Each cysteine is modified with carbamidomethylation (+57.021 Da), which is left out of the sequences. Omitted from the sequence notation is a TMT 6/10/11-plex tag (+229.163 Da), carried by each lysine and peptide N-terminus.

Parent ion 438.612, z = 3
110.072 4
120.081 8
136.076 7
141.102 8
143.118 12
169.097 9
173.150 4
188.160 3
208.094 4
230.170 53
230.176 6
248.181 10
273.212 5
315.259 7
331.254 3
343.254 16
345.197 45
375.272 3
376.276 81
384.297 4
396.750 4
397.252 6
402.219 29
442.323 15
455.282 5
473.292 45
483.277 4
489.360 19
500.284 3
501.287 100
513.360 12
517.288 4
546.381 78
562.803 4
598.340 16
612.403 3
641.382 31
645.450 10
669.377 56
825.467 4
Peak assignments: 376.28 is y1+ +K | 489.36 is y2+ +L | 546.38 is y3+ +G | 645.45 is y4+ +V | 345.20 is b1+ +N(deam) | 402.22 is b2+ +G | 501.29 is b3+ +V | 598.34 is b4+ +P | 669.38 is b5+ +A | 825.47 is b7+ +VG | 483.28 is b3-H2O+ | 473.29 is a3+ | 641.38 is a5+ | 141.10 is int PA-CO | 169.10 is int PA | 230.17 is whole tag
Possible sequences:
1. N(deam)GVPAVGLK [confident, 99%]
Modifications: deamidation on N1 | Molecular formula: C54[13C]8H106N12[15N]2O16 | Matched intensity: 80% | Backbone bonds with an ion: 8 of 8 | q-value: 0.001 | Protein match: Coatomer subunit alpha (COPA, P53621)

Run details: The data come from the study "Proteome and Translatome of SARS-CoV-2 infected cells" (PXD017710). The sample was prepared from Homo sapiens. Recorded for this sample: run type: fraction series; material: cells; fraction: 5. Peptides were produced with trypsin as the protease. Note that the data were acquired on Q Exactive HF with HCD fragmentation.